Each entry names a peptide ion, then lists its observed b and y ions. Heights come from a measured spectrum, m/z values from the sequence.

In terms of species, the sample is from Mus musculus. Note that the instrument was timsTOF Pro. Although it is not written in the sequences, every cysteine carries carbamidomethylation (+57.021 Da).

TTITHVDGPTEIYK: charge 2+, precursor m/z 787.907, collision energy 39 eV
310.1761 1250 [y2]
417.2344 2778 [b4]
552.3028 6665 [y4]
554.2933 6113 [b5]
653.3505 1250 [y5]
653.3617 7363 [b6]
750.4033 4443 [y6]
768.3887 10000 [b7]
807.4247 7085 [y7]
825.4101 4167 [b8]
922.4517 3333 [y8]
922.4629 6250 [b9]
1021.5201 8057 [y9]

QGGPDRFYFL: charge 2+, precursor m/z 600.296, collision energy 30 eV
442.2336 10000 [y3]
745.4032 6558 [y5]
758.3580 3115 [b7]
860.4301 1476 [y6]
921.4213 9180 [b8]
957.4829 6885 [y7]
1014.5043 4753 [y8]
1068.4897 1476 [b9]
1071.5258 9834 [y9]

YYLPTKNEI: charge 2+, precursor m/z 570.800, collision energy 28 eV
327.1339 8062 [b2]
440.2180 3274 [b3]
503.2824 2546 [y4]
604.3301 4243 [y5]
701.3828 10000 [y6]
814.4669 4060 [y7]
880.4564 4121 [b7]
1009.4989 2727 [b8]

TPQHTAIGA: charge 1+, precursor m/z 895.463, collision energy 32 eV
464.2252 5107 [b4]
569.3042 10000 [y6]
636.3100 5327 [b6]
697.3628 5000 [y7]
749.3940 6196 [b7]
806.4155 5107 [b8]

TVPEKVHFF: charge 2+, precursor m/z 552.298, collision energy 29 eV
313.1547 7378 [y2]
450.2136 8447 [y3]
549.2820 3979 [y4]
677.3770 6602 [y5]
791.4410 4077 [b7]
806.4196 6895 [y6]
903.4723 10000 [y7]

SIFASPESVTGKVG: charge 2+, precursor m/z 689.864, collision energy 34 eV
303.2027 5308 [y3]
348.1918 8501 [b3]
360.2242 3877 [y4]
419.2289 3877 [b4]
461.2718 3809 [y5]
506.2609 6465 [b5]
560.3402 4082 [y6]
603.3137 4490 [b6]
647.3723 5781 [y7]
776.4149 4219 [y8]
819.3883 1700 [b8]
873.4677 10000 [y9]
960.4996 3062 [y10]
1019.5044 2654 [b10]
1031.5367 5576 [y11]

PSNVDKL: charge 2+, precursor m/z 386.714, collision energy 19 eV
299.1350 2915 [b3]
375.2238 2563 [y3]
398.2034 3618 [b4]
474.2922 3167 [y4]
513.2303 6987 [b5]
588.3351 10000 [y5]
641.3253 4021 [b6]
675.3672 7939 [y6]